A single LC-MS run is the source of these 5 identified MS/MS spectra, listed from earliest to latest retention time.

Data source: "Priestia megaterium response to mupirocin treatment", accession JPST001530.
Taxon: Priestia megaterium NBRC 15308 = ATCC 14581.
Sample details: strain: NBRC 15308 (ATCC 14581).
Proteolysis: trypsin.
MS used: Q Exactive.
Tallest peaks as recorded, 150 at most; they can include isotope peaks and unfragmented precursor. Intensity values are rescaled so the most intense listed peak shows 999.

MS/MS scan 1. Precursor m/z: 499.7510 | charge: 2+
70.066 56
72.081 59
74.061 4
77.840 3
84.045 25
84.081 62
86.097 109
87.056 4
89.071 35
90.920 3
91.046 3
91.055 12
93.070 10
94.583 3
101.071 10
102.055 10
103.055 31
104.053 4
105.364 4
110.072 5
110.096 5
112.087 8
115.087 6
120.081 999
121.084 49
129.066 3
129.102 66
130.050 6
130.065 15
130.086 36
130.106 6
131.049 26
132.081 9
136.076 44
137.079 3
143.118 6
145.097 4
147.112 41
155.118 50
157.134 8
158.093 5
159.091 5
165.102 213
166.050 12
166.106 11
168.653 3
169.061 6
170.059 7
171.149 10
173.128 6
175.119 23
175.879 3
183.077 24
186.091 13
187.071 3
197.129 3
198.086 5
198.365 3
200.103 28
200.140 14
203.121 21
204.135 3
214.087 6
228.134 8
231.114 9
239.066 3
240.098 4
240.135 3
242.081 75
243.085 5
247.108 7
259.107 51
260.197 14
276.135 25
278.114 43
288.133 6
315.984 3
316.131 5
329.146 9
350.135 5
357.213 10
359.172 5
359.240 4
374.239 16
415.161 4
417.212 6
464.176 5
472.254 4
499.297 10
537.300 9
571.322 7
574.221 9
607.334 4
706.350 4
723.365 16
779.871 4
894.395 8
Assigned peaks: E-H2O immonium at 84.045; K-NH3 immonium at 84.081; L/I immonium at 86.097; N immonium at 87.056; Q immonium at 101.071; E immonium at 102.055; F immonium at 120.081; F immonium M+1 at 121.084; y1-H2O at 129.102; y1-NH3 at 130.086; Y immonium at 136.076; Y immonium M+1 at 137.079; y1 at 147.112; internal GE-H2O at 169.061; internal GE at 187.071; internal NI-CO at 200.140; internal NI at 228.134; b2-NH3 at 259.107; y2 at 260.197; b2 at 276.135; internal YN at 278.114; b3-NH3 at 316.131; internal GEY at 350.135; y3-NH3 at 357.213; y3 at 374.239; y7-H2O(2+) at 417.212; internal GEYN at 464.176; y4 at 537.300; y6 at 723.365
Best match: FQGEYNIK
Match confidence: 0.95
Runners-up: n/a
Modified residues: none | Bonds covered: 5 of 7 | Source protein: Probable glycine dehydrogenase (decarboxylating) subunit 1 (gcvPA, A0A0B6AJN5)

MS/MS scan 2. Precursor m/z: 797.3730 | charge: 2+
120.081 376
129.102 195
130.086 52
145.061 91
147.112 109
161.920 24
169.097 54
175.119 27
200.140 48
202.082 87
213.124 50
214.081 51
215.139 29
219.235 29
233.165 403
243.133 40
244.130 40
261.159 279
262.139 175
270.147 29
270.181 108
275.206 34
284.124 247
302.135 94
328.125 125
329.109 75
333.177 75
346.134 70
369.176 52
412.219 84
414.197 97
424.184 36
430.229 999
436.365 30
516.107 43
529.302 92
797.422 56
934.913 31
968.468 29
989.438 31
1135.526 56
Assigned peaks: F immonium at 120.081; y1-H2O at 129.102; y1-NH3 at 130.086; b2 at 145.061; y1 at 147.112; internal PA at 169.097; internal SN at 202.082; b3-H2O at 214.081; internal IF-CO at 233.165; y2-H2O at 244.130; internal IF at 261.159; y2 at 262.139; internal PAD at 284.124; internal SDV at 302.135; b4-H2O at 328.125; b4-NH3 at 329.109; y3 at 333.177; b4 at 346.134; y4-H2O at 412.219; y4 at 430.229; y5 at 529.302; y10 at 1135.526
Best match: SGSNIFEQSDVPADK
Match confidence: 0.99
Runners-up: n/a
Modified residues: none | Bonds covered: 8 of 14 | Source protein: Thermophilic metalloprotease family protein (BG04_1813, A0A0B6AJW6)

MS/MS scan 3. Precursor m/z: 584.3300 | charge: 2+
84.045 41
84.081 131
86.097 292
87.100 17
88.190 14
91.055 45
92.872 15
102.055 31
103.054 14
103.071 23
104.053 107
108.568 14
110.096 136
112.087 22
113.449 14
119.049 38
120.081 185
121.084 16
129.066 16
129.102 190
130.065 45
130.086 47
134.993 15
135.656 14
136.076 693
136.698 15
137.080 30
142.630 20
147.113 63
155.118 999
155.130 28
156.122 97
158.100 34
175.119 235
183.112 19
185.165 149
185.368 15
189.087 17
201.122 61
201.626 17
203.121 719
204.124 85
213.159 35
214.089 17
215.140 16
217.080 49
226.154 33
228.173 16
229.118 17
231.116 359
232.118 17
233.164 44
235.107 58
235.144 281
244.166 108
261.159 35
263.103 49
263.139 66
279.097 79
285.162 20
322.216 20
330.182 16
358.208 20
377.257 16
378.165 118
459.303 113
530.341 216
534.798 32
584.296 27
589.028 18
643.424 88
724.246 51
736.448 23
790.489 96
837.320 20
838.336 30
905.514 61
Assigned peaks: K-NH3 immonium at 84.081; L/I immonium at 86.097; L/I immonium M+1 at 87.100; R-NH3 immonium at 112.087; F immonium at 120.081; F immonium M+1 at 121.084; Y immonium at 136.076; Y immonium M+1 at 137.080; y1 at 175.119; a2 at 235.144; b2 at 263.139; y6(2+) at 322.216; b3 at 378.165; y4 at 459.303; y5 at 530.341; y9(2+) at 534.798; y6 at 643.424; y7 at 790.489; y8 at 905.514
Best match: VYDFLAGVKR
Match confidence: 0.99
Runners-up: n/a
Modified residues: none | Bonds covered: 7 of 9 | Source protein: Glycerol-3-phosphate dehydrogenase (BG04_2825, A0A0B6ASZ3)

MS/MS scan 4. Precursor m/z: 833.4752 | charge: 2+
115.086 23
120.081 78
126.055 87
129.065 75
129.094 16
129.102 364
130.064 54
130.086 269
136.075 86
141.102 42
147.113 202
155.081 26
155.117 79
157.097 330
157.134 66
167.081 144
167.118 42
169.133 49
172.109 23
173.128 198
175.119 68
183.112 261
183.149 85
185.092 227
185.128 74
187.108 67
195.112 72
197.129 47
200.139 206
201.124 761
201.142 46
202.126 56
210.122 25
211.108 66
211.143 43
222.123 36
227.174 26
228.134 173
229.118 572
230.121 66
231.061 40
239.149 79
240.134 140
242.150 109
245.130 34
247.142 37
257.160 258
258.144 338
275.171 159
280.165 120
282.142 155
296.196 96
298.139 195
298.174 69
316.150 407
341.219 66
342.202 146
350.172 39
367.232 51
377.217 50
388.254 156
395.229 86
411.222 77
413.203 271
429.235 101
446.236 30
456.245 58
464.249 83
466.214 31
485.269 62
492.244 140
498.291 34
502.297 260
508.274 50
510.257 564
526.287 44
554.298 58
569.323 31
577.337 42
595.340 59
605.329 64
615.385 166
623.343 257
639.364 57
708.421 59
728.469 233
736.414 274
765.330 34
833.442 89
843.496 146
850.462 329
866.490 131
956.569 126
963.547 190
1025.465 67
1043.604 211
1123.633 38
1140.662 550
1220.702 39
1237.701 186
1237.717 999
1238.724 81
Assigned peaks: y1-H2O at 129.102; y1-NH3 at 130.086; y1 at 147.113; internal SP-CO at 157.097; internal SP-H2O at 167.081; internal PP-CO at 167.118; internal SP at 185.092; internal PP at 195.112; internal LN-CO at 200.139; a2 at 201.124; internal LN-CO M+1 at 201.142; a2 M+1 at 202.126; b2-H2O at 211.108; internal IL at 227.174; internal LN at 228.134; b2 at 229.118; b2 M+1 at 230.121; internal IQ at 242.150; y2-H2O at 257.160; y2-NH3 at 258.144; y2 at 275.171; internal ISP-H2O at 280.165; internal SPP at 282.142; internal DIS-H2O at 298.139; internal ISP at 298.174; internal DIS at 316.150; internal ILN at 341.219; b3 at 342.202; y3 at 388.254; internal ISPP at 395.229; b4-H2O at 411.222; internal DISP at 413.203; b4 at 429.235; internal DILN at 456.245; y4-NH3 at 485.269; a5 at 498.291; y4 at 502.297; b5-H2O at 508.274; internal PPSLD at 510.257; b5 at 526.287; b6-H2O at 605.329; y5 at 615.385; b6 at 623.343; y6 at 728.469; y7 at 843.496; y8 at 956.569; y9 at 1043.604; y10-NH3 at 1123.633; y10 at 1140.662; y11-NH3 at 1220.702; y11 at 1237.717; y11 M+1 at 1238.724
Best match: IDISPPSLDILNIQK
Match confidence: 0.99
Runners-up: n/a
Modified residues: none | Bonds covered: 13 of 14 | Source protein: Flagellar motor switch protein FliN (fliN, A0A0B6AZF4)

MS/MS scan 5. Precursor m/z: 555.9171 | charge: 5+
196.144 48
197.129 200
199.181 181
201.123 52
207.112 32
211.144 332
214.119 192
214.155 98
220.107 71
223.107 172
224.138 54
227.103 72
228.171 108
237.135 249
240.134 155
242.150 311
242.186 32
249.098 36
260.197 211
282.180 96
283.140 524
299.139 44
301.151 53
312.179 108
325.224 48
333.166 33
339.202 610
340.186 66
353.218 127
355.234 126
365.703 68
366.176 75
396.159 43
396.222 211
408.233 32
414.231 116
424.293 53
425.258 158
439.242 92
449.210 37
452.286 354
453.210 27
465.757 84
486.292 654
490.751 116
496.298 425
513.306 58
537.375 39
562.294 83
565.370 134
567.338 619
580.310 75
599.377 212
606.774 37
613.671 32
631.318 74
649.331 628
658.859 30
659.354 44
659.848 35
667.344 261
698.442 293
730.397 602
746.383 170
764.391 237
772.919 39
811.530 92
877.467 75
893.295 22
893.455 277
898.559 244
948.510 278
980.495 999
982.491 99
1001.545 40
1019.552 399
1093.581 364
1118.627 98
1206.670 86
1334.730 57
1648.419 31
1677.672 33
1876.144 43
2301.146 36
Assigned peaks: internal LS at 201.123; internal PL at 211.144; internal LQ-CO at 214.155; b2 at 237.135; internal LQ at 242.150; internal PLA at 282.180; y2 at 312.179; internal PLQ at 339.202; internal PLAA at 353.218; internal LQL at 355.234; y6(2+) at 365.703; b3 at 366.176; y3-NH3 at 408.233; y3 at 425.258; b8(2+) at 439.242; b4-H2O at 449.210; internal IPLQ at 452.286; b9-H2O(2+) at 465.757; y8(2+) at 490.751; y4 at 496.298; b5-H2O at 562.294; internal PLQLI at 565.370; y5 at 567.338; b5 at 580.310; b6-H2O at 649.331; y11-H2O(2+) at 658.859; y11-NH3(2+) at 659.354; b6 at 667.344; y6 at 730.397; b7-H2O at 746.383; b7 at 764.391; y13(2+) at 772.919; b8 at 877.467; y7 at 893.455; b9 at 948.510; y8 at 980.495; b10-H2O at 1001.545; b10 at 1019.552; y9 at 1093.581; b11 at 1118.627; y10 at 1206.670; y11 at 1334.730
Best match: VHETLSPLAAVIPLQLISYYAALHR
Match confidence: 0.99
Runners-up: n/a
Modified residues: none | Bonds covered: 20 of 24 | Source protein: Glutamine--fructose-6-phosphate aminotransferase [isomerizing] (glmS, A0A0B6ABH9)